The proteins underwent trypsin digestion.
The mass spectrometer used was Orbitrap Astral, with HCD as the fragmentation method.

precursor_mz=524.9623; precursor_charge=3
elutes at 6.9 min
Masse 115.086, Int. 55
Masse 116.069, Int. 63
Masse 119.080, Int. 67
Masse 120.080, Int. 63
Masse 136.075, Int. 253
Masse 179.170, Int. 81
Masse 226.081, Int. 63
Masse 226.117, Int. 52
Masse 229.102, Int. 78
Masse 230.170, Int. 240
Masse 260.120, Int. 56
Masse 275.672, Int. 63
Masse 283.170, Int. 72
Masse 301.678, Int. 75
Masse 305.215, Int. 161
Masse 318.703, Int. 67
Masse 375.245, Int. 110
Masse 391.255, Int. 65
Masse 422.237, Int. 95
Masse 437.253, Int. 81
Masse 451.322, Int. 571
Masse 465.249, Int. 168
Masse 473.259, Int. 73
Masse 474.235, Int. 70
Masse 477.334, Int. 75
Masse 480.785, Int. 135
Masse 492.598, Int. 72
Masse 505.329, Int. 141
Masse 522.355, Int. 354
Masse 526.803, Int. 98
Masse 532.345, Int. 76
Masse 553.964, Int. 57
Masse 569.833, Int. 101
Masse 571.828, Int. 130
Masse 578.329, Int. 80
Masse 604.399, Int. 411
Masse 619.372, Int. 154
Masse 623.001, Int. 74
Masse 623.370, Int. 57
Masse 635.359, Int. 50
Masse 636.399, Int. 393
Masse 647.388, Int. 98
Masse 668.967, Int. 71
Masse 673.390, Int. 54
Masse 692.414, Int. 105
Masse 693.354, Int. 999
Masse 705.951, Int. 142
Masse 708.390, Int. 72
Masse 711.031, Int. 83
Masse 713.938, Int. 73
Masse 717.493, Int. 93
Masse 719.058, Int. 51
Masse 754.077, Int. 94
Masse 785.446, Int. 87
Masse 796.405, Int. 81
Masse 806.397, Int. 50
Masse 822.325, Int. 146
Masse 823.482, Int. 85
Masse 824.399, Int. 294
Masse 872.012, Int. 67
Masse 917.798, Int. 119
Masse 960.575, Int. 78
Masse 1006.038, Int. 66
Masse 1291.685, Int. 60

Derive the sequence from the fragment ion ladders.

The precursor appears at m/z 524.9623 with charge 3+; its neutral mass is 1571.865 Da.

The y-ion series, read from the C-terminus, with a start of 19.018 (water plus a proton):
y1 451.322: +432.304 = K(+304.21)
y2 522.355: +71.033 = A
y3 636.399: +114.044 = N
Going from the last y ion to the whole peptide (MH+): 936.47 = unidentified residues

b ions: N-terminus first, starting mass one proton (1.007):
b1 465.249: +464.242 = C(+57.02) with the terminal +304.21
b2 578.329: +113.080 = L/I
b3 693.354: +115.025 = D
b4 824.399: +131.045 = M

Across the two ladders, b 824.399 to the complement of y 636.399: 113.08 = L/I

We match the spectrum to [TMTpro]-C[Carbamidomethyl]IDMLNAK[TMTpro], calculated mass 1571.866 Da. Telling L from I takes more than these masses.

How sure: secure, 99%
Fragment assignments: 305.215: whole tag, 318.703: y3 2+, 375.245: y4 2+, 437.253: a1, 451.322: y1, 465.249: b1, 505.329: y2-NH3, 522.355: y2, 578.329: b2, 619.372: y3-NH3, 636.399: y3, 693.354: b3, 796.405: a4, 824.399: b4